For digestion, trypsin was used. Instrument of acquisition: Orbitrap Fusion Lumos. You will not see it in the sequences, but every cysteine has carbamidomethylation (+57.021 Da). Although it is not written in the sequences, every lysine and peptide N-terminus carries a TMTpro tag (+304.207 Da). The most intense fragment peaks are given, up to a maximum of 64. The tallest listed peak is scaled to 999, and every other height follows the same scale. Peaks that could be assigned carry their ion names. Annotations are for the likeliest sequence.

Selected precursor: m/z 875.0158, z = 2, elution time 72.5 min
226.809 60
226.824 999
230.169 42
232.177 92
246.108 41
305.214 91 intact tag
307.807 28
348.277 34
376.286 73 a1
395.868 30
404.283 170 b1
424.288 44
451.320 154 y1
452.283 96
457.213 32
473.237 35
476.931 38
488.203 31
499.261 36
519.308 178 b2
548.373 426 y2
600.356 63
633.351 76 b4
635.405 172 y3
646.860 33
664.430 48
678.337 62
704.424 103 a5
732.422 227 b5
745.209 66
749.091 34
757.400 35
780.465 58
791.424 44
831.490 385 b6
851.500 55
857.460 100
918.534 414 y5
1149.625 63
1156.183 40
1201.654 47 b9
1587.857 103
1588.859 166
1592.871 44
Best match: VN(+0.98)GGVVPWSPK
Certainty: 99%
Molecular formula: C69[13C]14H131N15[15N]4O21; Measured neutral mass: 1748.017 Da; Order taken from the database: P7-W8